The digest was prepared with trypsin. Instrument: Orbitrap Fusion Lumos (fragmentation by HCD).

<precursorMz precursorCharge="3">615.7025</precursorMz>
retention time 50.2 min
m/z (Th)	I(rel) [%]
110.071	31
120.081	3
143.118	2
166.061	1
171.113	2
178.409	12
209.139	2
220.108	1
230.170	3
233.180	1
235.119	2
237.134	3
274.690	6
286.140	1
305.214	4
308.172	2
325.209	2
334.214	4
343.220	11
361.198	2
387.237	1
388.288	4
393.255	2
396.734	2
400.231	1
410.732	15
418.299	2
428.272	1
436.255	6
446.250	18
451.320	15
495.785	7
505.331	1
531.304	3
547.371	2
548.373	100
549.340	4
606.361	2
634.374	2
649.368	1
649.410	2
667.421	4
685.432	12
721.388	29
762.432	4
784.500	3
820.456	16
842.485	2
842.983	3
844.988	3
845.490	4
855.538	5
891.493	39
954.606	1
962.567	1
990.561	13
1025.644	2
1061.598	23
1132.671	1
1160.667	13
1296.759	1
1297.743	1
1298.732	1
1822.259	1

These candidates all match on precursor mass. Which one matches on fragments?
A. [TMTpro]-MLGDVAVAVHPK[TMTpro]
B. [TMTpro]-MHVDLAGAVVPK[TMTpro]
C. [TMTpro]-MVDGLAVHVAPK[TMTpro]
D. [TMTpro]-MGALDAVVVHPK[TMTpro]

A fits best. b and y ion matches: 21 for A, 6 for B, 13 for C and 11 for D.

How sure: 0.99
Peak identities:
451.320 y1
548.373 y2
274.690 y2^2
685.432 y3
343.220 y3^2
784.500 y4
855.538 y5
428.272 y5^2
954.606 y6
1025.644 y7
1296.759 y10
436.255 b1
549.340 b2
606.361 b3
721.388 b4
820.456 b5
891.493 b6
990.561 b7
1061.598 b8
1160.667 b9
649.368 b10^2
667.421 y3-H2O
962.567 a7
1132.671 a9
143.118 internal-LG-CO
171.113 internal-LG
209.139 internal-VH-CO
235.119 internal-HP
237.134 internal-VH
286.140 internal-LGD
308.172 internal-AVH
110.071 immonium H
305.214 tag ion